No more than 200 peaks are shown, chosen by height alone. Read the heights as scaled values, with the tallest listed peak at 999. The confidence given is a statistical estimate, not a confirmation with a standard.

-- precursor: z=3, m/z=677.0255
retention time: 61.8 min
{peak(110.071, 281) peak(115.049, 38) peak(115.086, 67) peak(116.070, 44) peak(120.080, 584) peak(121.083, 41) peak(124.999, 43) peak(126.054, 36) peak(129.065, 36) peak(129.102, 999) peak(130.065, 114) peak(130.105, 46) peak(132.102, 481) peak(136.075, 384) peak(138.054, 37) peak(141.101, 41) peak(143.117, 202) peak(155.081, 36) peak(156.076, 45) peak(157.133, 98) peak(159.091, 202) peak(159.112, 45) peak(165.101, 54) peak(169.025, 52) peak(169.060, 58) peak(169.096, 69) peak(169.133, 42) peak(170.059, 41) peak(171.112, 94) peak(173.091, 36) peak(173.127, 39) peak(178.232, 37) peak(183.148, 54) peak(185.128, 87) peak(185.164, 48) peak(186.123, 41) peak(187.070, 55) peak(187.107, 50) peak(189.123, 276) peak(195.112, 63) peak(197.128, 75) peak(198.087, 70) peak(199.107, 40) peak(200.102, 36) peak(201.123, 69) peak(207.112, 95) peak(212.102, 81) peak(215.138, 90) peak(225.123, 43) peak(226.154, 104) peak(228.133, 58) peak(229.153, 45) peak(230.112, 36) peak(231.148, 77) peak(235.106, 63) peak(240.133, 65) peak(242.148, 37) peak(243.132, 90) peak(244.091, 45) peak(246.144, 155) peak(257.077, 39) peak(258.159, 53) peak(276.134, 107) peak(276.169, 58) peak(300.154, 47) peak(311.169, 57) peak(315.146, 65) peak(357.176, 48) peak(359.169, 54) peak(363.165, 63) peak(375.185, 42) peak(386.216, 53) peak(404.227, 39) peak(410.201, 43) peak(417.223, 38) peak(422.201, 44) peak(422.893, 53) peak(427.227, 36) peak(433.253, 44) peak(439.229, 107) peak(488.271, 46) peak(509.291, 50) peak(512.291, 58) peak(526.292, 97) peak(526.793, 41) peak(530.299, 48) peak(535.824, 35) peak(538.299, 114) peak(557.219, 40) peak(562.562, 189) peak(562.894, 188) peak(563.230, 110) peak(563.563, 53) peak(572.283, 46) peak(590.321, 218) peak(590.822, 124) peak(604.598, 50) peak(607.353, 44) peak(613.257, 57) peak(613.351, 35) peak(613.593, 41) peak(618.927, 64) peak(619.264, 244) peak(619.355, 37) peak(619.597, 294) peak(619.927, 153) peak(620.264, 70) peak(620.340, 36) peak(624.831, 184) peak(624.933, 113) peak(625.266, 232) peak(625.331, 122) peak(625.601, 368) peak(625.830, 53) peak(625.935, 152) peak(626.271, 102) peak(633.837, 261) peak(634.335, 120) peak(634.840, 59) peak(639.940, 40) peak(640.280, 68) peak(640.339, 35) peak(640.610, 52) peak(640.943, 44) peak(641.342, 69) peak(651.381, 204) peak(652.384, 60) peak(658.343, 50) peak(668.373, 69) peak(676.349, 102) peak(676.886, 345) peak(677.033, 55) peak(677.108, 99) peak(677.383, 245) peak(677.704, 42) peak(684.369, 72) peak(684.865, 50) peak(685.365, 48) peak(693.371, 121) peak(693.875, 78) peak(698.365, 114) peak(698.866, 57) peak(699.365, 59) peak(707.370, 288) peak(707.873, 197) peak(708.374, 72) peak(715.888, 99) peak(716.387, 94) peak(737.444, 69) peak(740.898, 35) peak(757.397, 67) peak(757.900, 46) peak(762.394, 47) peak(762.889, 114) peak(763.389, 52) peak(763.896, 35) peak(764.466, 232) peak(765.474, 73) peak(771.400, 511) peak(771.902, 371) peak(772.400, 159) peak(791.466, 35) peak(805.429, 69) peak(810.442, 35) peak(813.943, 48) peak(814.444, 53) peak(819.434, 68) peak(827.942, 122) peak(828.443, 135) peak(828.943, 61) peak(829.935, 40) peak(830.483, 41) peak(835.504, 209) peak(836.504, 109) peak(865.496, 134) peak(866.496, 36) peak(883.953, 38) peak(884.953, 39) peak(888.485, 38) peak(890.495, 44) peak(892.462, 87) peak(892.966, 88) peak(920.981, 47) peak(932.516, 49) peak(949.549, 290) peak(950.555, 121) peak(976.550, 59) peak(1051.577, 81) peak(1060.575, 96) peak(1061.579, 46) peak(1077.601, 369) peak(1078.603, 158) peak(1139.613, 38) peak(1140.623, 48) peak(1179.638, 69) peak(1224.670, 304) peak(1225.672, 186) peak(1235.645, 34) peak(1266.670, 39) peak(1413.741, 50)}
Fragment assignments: y1 at 132.10 | y2 at 189.12 | y3 at 246.14 | y4 at 375.19 | y5 at 488.27 | b2 at 226.15 | b7 at 737.44 | b8 at 865.50 | b8++ at 433.25 | b9 at 1051.58 | b9++ at 526.29 | b10 at 1179.64 | b10++ at 590.32 | b11 at 1266.67 | b11++ at 633.84 | b12 at 1413.74 | b12++ at 707.37 | b13++ at 771.40 | b14++ at 827.94 | b15++ at 892.46 | b16++ at 920.98 | y2-H2O at 171.11 | y3-H2O at 228.13 | y4-H2O at 357.18 | b11-H2O++ at 624.83 | b12-H2O++ at 698.37 | b13-H2O++ at 762.39 | b13-NH3++ at 762.89 | b14-NH3++ at 819.43 | b15-NH3++ at 883.95 | internal-EGG at 244.09 | internal-LEG at 300.15 | internal-QSF at 363.17 | Imm-F at 120.08 | Imm-W at 159.09 | Imm-F isotope at 121.08 | b9++ isotope at 526.79 | b10++ isotope at 590.82 | b11-H2O++ isotope at 625.33 | b11-H2O++ 2nd isotope at 625.83 | b11++ isotope at 634.34 | b11++ 2nd isotope at 634.84 | b12-H2O++ isotope at 698.87 | b12-H2O++ 2nd isotope at 699.37 | b12++ isotope at 707.87 | b12++ 2nd isotope at 708.37 | b13-NH3++ isotope at 763.39 | b13-NH3++ 2nd isotope at 763.90 | b13++ isotope at 771.90 | b13++ 2nd isotope at 772.40 | b14++ isotope at 828.44 | b14++ 2nd isotope at 828.94 | b8 isotope at 866.50 | b15++ isotope at 892.97
Proposed peptides: {"PKGNRIAQWQSFQLEGGL": "99%"}
Mods: none | Formula: C91H141N27O26 | Theoretical neutral mass: 2028.0541 Da | Precursor error: +0.3 ppm | Share of listed intensity explained: 34% | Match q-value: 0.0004 | From protein: Alpha-2-macroglobulin (A2M, P01023) | Taxon: Homo sapiens | Precursor neutral mass: 2028.055 Da | Residues the ladder does not order: P1-K2, G3-A7

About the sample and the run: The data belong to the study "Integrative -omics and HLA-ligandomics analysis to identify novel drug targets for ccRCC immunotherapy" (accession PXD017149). Species: Homo sapiens. Protease: none. Fragmentation: HCD; instrument: LTQ Orbitrap.